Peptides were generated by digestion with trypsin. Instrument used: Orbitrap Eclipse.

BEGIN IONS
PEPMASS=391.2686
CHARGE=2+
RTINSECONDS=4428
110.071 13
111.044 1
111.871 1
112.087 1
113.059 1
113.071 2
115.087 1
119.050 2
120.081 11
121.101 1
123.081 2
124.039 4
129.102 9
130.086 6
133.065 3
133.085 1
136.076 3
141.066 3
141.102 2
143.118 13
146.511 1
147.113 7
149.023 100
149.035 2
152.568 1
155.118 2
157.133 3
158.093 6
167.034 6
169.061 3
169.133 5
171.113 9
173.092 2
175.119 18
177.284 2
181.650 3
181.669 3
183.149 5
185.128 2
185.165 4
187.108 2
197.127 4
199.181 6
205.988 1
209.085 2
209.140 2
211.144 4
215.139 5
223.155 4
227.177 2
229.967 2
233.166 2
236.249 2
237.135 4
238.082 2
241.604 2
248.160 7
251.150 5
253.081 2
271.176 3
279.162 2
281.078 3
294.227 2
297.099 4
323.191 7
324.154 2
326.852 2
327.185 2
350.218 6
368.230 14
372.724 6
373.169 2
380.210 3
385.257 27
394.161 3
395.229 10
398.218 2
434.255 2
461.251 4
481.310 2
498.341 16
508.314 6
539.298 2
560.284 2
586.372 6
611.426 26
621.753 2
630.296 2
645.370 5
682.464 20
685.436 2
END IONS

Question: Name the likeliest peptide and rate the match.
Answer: VAIIPLR
Chance of being right: 99%

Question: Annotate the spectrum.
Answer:
112.09,R-NH3 immonium
143.12,a2
158.09,y1-NH3
171.11,b2
175.12,y1
271.18,y2-NH3
368.23,y3-NH3
385.26,y3
481.31,y4-NH3
498.34,y4
611.43,y5
682.46,y6

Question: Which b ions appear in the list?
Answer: b2.

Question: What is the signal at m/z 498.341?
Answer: The annotation at m/z 498.341 is y4, which stands for the last 4 residues (IPLR), charge 1+.

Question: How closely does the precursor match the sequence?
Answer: Calc. m/z 391.2684, error +0.6 ppm.